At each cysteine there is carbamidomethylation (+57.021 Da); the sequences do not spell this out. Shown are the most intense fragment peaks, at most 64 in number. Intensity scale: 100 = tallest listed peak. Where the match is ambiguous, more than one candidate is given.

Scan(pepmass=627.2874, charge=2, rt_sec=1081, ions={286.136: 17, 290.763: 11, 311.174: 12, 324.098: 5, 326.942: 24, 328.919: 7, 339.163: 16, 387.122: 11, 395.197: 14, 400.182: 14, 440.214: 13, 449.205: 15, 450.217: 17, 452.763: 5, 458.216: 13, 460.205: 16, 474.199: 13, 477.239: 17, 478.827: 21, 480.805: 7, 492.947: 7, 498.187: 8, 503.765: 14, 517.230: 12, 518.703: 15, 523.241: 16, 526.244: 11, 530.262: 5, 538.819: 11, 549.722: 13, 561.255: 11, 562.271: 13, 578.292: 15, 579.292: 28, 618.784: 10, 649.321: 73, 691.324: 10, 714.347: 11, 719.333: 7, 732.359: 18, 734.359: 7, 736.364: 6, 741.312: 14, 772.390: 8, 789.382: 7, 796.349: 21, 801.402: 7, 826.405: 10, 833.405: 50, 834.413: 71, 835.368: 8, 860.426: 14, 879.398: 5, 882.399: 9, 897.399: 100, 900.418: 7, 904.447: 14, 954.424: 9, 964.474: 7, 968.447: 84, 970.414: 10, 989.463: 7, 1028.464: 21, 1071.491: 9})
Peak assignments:
897.40 y9
968.45 y10
649.32 y7
833.41 y9-CH4SO
796.35 y8
732.36 y8-CH4SO
477.24 y5
286.14 b3
339.16 b4-H2O
460.21 y5-NH3
449.21 y9^2+
578.29 y6
458.22 b5
440.21 b5-H2O
526.24 y11-H2O^2+
561.26 y6-NH3
618.78 prec-NH3^2+
879.40 y9-H2O
Likeliest peptide: (ac)-AATATM(ox)ATSGSAR, confident, 99%
PTMs: acetylation on the N-terminus and oxidation on M6; Chemical formula: C48H84N16O21S; Calculated monoisotopic mass: 1252.5718 Da; Cleavages seen: 6 of 12; Protein's organism: Bos taurus; Measured neutral mass: 1252.560 Da

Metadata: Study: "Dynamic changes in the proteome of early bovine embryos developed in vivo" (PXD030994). Material from Bos taurus was analysed. The proteins were cleaved with trypsin. Tandem mass spectra were obtained on timsTOF Pro.